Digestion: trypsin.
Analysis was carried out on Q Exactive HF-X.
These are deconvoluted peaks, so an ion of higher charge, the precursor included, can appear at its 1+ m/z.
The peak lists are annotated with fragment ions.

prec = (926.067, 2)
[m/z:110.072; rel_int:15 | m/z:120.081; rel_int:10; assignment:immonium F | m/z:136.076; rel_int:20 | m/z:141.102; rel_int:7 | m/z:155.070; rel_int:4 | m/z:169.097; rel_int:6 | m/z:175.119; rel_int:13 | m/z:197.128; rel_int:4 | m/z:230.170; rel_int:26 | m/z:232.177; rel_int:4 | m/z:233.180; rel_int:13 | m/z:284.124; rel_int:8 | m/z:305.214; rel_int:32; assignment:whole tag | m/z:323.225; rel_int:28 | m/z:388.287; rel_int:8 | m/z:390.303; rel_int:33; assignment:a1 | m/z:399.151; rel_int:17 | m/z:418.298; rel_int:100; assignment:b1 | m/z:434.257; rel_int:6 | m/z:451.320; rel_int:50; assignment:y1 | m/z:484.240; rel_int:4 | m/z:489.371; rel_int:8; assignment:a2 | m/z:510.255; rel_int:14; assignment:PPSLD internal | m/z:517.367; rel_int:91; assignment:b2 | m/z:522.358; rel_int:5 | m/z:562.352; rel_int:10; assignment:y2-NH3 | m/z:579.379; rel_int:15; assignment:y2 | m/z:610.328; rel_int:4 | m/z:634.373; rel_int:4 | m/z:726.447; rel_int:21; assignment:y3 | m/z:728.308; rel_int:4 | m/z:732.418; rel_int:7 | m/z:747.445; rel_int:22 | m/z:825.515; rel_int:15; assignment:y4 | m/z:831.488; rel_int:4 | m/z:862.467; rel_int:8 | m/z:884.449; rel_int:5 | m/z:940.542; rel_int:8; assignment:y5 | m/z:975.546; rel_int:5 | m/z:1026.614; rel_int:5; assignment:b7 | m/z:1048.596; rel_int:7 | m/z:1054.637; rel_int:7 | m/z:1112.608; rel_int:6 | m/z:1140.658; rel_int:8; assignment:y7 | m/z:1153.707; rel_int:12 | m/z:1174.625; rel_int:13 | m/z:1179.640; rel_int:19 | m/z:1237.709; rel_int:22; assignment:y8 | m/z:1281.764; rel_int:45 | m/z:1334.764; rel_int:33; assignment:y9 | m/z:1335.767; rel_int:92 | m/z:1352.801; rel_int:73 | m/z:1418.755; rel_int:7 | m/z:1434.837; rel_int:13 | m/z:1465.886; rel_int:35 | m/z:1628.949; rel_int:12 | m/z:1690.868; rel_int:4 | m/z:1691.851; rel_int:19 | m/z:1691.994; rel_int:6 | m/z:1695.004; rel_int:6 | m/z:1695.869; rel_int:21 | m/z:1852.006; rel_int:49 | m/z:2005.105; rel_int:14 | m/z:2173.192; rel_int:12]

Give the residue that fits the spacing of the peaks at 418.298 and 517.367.
Measured gap 99.069 versus residue mass 99.068: a match to valine (V).

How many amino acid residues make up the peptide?
11 residues in total.

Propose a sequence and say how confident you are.
1) (+304.21)-IVPPSLDVFQK(+304.21) [0.99]

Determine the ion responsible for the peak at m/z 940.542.
Peak m/z 940.542 -> y5: the last 5 residues (DVFQK), charge 1+.

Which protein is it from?
Band 4.1-like protein 3 isoform X1 (EPB41L3, A0A9F5MRV5), residues 761 to 771.

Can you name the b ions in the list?
b1, b2 and b7.

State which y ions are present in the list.
y1, y2, y3, y4, y5, y7, y8 and y9.